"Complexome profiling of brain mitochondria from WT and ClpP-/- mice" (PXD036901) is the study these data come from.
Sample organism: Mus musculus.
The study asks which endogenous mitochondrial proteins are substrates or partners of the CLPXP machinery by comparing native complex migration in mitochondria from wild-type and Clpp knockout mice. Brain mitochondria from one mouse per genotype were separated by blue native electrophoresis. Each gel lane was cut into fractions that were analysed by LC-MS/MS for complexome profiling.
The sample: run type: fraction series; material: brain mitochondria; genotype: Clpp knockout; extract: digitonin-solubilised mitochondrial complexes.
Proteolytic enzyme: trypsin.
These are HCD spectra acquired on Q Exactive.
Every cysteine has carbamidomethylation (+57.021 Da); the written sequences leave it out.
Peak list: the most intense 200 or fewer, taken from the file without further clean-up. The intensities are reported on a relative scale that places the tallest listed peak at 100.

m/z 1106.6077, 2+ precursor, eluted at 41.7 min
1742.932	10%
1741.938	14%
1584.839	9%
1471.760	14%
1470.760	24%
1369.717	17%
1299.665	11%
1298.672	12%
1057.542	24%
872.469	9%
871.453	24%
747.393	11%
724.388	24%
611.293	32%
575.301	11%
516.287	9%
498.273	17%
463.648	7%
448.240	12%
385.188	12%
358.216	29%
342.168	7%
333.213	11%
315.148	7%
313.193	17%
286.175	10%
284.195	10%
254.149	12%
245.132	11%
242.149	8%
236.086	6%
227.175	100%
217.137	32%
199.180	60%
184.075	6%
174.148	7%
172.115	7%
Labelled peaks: y(3) = 333.213 | y(4) = 448.240 | y(6) = 724.388 | y(7) = 871.453 | y(8) = 1057.542 | y(10) = 1298.672 | y(11) = 1369.717 | y(12) = 1470.760 | b(2) = 227.175 | b(3) = 358.216 | a(2) = 199.180 | int IM-CO = 217.137 | int LQ = 242.149 | int IM = 245.132 | int LTA = 286.175 | int LQWF = 575.301 | y(10) isotope = 1299.665 | y(12) isotope = 1471.760
Proposed sequence: IIMIGTLTALQWFIYDSVK
Confidence in the match: firm, 99%
Elemental formula: C106H166N22O27S
Calculated mass: 2211.2013 Da
Precursor mass error: -0.2 ppm
Matched intensity: 68%
Bonds covered: 10 of 18
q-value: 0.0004
Species: Mus musculus
Order taken from the database: I4-L7, L10-Q11, I14-Y15, S17-K19